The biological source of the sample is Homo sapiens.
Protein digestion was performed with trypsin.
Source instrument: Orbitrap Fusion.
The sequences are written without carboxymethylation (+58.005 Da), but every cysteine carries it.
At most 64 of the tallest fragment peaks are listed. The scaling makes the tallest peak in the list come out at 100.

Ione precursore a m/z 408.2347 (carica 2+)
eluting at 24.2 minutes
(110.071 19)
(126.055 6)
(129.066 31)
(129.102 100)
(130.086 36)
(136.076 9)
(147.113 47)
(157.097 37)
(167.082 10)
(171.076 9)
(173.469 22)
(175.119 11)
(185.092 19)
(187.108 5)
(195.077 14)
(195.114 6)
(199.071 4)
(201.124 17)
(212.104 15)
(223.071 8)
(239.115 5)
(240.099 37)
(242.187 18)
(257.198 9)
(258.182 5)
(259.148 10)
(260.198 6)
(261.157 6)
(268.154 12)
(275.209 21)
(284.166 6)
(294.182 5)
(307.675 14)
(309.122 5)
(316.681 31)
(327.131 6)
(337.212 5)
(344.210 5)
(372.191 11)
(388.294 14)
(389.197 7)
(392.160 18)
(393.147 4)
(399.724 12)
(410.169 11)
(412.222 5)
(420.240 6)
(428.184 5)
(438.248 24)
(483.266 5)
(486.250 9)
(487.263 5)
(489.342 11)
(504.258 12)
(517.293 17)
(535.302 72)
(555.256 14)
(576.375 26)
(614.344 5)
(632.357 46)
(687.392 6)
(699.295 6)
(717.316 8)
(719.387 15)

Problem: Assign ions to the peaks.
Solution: y1-H2O at 129.102, y1-NH3 at 130.086, y1 at 147.113, a2 at 212.104, b2-NH3 at 223.071, b2 at 240.099, y2-H2O at 257.198, y2-NH3 at 258.182, y2 at 275.209, b3-H2O at 309.122, b3 at 327.131, y6-NH3 2+ at 344.210, y3 at 388.294, precursor-NH3 2+ at 399.724, b4-H2O at 410.169, b4 at 428.184, y4 at 489.342, y5 at 576.375

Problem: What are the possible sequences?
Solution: [Gln->pyro-Glu]-QQSTLKK
How sure: 99%

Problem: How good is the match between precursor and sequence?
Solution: Compared with the calculated m/z (408.2347), the error amounts to 0.0 ppm.

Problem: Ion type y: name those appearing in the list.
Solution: y1, y2, y3, y4 and y5.